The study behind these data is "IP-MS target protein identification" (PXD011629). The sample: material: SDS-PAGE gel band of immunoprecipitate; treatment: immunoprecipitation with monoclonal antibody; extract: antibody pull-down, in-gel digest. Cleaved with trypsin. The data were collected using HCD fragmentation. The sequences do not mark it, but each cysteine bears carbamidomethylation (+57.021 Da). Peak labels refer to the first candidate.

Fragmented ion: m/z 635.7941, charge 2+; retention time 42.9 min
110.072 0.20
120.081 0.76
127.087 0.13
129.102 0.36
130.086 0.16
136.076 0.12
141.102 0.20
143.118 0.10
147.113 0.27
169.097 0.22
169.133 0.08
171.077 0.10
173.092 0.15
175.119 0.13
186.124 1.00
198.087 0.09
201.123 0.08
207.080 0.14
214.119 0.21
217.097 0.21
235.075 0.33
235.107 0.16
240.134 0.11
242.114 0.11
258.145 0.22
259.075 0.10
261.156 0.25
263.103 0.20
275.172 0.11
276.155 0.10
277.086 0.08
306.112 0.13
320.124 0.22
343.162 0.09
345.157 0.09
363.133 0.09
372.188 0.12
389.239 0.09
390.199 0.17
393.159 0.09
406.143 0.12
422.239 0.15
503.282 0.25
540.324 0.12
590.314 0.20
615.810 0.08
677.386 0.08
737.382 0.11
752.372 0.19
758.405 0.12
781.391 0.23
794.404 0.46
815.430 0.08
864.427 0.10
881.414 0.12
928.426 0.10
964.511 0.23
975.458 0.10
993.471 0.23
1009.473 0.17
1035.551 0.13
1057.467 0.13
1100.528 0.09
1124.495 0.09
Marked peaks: 147.113 (y1 +K), 276.155 (y2 +E), 389.239 (y3 +I), 503.282 (y4 +N), 781.391 (y6 +FM), 928.426 (y7 +M(+15.99)), 1057.467 (y8 +E), 214.119 (b2 +NV), 343.162 (b3 +E), 129.102 (y1-H2O), 130.086 (y1-NH3), 258.145 (y2-H2O), 864.427 (y7-CH4SO), 993.471 (y8-CH4SO), 186.124 (a2), 393.159 (FMN internal), 120.081 (imm. F)
Candidate: NVEM(+15.99)FMNIEK 98%
Modified residues: oxidation on M4; Elemental formula: C54H87N13O18S2; Precursor error: +0.2 ppm; Bonds covered: 7 of 9; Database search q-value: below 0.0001; Source protein: SWI/SNF complex subunit SMARCC1 (SMARCC1, Q92922)
Likely also present: M(+15.99)SAGLGFSLEGGK (2+, m/z 635.31): 235.075 (b2), 261.156 (y3), 306.112 (b3), 363.133 (b4), 390.199 (y4), 590.314 (y6), 737.382 (y7), 794.404 (y8), 964.511 (y10), 1035.551 (y11)